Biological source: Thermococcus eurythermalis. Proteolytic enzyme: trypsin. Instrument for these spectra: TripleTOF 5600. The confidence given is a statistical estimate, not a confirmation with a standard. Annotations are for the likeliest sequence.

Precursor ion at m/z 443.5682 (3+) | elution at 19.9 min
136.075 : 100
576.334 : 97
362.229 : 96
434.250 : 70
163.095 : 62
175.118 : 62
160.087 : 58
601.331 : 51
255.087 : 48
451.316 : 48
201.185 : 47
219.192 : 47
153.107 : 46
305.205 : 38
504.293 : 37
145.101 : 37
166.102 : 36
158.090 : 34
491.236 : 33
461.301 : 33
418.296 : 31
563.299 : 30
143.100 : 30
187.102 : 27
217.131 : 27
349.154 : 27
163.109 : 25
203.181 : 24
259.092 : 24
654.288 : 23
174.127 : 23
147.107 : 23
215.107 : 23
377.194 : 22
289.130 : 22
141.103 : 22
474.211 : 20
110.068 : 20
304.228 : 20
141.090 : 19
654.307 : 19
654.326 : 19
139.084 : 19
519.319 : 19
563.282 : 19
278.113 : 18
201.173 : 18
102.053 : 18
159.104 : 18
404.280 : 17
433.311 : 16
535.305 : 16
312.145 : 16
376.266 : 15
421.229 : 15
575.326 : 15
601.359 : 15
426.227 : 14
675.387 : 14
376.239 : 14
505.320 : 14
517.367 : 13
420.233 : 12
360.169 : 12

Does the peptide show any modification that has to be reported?
Yes, an iTRAQ 8-plex tag on the N-terminus.

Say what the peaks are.
  136.075 Imm-Y
  576.334 b3+
  362.229 b1+
  175.118 y1+
  158.090 y1-NH3+
  491.236 y4+
  461.301 b2+
  377.194 y3+
  289.130 y2-NH3+
  474.211 y4-NH3+
  654.307 y5+
  433.311 a2+
  675.387 b4+
  360.169 y3-NH3+

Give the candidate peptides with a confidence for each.
[iTRAQ8plex]-GVDVYNAMR, probability 0.99